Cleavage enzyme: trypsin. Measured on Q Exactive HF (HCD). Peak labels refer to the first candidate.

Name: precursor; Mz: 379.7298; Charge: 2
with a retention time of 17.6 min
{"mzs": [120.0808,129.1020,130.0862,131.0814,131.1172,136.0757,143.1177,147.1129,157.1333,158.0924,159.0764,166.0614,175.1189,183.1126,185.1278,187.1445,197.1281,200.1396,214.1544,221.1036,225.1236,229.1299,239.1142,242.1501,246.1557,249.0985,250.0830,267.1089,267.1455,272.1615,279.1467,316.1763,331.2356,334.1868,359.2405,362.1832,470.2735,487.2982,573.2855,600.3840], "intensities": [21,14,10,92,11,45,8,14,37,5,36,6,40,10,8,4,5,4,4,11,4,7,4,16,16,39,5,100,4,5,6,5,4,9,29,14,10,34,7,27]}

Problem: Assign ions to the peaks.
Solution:
175.1189 y1 +R
246.1557 y2 +A
359.2405 y3 +I
487.2982 y4 +Q
600.3840 y5 +L
159.0764 b2 +SA
272.1615 b3 +L
158.0924 y1-NH3
229.1299 y2-NH3
470.2735 y4-NH3
131.0814 a2
157.1333 internal AL-CO
185.1278 internal AL
214.1544 internal LQ-CO
242.1501 internal LQ

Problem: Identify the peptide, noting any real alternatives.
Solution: SALQIAR
How sure: 0.95

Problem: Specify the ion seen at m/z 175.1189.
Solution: At m/z 175.1189: y1, corresponding to the last residue (R), charge 1+.

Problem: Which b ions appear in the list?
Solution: b2 and b3.

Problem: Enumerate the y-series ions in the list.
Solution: y1, y2, y3, y4 and y5.

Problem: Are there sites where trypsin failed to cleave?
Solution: There are none.